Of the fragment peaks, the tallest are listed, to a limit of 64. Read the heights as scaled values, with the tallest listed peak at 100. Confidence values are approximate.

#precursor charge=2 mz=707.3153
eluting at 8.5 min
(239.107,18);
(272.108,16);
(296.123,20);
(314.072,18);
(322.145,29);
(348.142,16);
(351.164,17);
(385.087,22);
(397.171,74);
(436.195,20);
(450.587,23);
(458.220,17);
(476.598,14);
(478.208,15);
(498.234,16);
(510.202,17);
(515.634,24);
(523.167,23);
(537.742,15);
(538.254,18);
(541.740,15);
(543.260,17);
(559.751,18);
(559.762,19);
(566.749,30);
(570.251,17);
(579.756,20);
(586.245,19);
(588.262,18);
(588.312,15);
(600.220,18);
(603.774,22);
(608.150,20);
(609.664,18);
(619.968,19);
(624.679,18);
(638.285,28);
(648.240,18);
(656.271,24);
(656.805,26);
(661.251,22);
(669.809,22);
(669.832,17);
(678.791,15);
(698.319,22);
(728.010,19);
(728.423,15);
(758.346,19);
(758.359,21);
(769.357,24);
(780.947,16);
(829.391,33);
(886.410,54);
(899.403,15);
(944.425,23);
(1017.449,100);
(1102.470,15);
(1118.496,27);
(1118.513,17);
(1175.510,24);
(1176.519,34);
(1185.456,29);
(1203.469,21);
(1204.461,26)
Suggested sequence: GSNRGASQAGMTGYG [secure, 99%]
Precursor mass error: +4.1 ppm; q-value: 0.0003; Protein: Transgelin (Tagln, P37804); Location: 180-194; Residues the ladder does not order: S2-A6, S7-Q8, Y14-G15
Fragment assignments: 1017.449 b11, 397.171 y4, 886.410 b10, 1176.519 b13 13C, 829.391 b9, 1118.496 b12, 656.271 y7, 1175.510 b13, 758.359 b8, 296.123 y3, 579.756 b13-NH3(2+), 588.262 b13(2+), 239.107 y2, 559.751 b12(2+), 510.202 y5-H2O, 543.260 b6, 678.791 y14(2+)

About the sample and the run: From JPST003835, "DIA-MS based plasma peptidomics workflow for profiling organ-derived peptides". Species of origin: Mus musculus. Recorded for this sample: material: kidney; extract: endogenous peptide extract. Prep note: protease digestion skipped. The instrument was timsTOF HT.